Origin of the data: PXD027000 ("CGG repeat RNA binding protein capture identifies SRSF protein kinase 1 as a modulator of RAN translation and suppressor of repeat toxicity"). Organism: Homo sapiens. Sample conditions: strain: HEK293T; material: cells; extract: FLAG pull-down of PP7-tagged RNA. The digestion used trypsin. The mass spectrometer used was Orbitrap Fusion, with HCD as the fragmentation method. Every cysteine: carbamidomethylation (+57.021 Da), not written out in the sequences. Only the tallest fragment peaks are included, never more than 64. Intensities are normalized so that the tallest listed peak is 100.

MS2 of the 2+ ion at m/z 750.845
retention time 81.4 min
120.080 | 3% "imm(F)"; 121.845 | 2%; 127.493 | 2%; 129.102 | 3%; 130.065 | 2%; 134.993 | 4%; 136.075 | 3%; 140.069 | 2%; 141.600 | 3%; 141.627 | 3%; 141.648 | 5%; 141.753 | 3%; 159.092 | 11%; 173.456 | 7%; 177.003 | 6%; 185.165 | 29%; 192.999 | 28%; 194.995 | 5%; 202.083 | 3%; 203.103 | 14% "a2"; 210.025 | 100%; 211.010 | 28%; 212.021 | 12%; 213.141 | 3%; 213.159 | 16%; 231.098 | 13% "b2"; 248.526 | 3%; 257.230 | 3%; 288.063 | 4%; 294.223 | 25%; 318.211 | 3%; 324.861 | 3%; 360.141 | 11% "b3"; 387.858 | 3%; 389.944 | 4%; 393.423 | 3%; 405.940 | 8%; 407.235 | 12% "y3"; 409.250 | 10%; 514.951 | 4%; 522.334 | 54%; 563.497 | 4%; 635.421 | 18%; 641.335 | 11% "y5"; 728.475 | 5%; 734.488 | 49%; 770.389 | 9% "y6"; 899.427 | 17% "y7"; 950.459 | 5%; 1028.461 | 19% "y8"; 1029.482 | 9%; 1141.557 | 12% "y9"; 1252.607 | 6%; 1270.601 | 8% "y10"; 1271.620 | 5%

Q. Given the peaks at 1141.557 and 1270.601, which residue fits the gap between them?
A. It works out to 129.044, which fits glutamate (E) (residue mass 129.043).

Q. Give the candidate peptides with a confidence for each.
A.
* TEELEEESFPER[+6.0201] (99%)